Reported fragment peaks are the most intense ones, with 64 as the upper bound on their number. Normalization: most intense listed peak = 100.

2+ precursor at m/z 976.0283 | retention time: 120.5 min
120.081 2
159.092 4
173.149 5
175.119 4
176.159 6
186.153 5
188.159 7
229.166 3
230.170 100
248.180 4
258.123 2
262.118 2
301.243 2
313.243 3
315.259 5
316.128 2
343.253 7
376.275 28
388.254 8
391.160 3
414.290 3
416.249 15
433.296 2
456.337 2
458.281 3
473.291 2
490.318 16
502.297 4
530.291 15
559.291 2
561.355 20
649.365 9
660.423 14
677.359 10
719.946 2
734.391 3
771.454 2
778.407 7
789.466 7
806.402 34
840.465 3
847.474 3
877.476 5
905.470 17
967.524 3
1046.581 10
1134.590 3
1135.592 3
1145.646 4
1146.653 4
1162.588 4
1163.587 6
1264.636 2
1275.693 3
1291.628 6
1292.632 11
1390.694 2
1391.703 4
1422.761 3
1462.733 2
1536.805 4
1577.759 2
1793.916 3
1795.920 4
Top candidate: [TMT6plex]-WNFEVAWEVANK[TMT6plex] (very high, 99%)
Modifications: a TMT 6/10/11-plex tag on the N-terminus and a TMT 6/10/11-plex tag on K12
Bond coverage: 10 of 11
Taxon: Drosophila melanogaster
Order not shown by the fragments: A6-W7
Annotation:
Imm-F 120.081
Imm-W 159.092
whole tag 230.170
internal AW 258.123
internal NF 262.118
internal WE 316.128
y1+ 376.275
a1+ 388.254
internal NFE 391.160
b1+ 416.249
y2-NH3+ 473.291
y2+ 490.318
a2+ 502.297
b2+ 530.291
y3+ 561.355
a3+ 649.365
y4+ 660.423
b3+ 677.359
y5-H2O+ 771.454
a4+ 778.407
y5+ 789.466
b4+ 806.402
a5+ 877.476
b5+ 905.470
y7+ 1046.581
a7+ 1134.590
a7+ isotope 1135.592
y8+ 1145.646
y8+ isotope 1146.653
b7+ 1162.588
b7+ isotope 1163.587
b8+ 1291.628
b9+ 1390.694

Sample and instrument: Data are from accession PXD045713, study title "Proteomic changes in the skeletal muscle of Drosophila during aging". Species of origin: Drosophila melanogaster. The sample: run type: fraction series; strain: w1118; material: thorax (skeletal muscle), male; mixed conditions: age 1 week and 8 weeks; fraction: 6. Proteolysis was carried out with trypsin. Instrument: Orbitrap Fusion, HCD.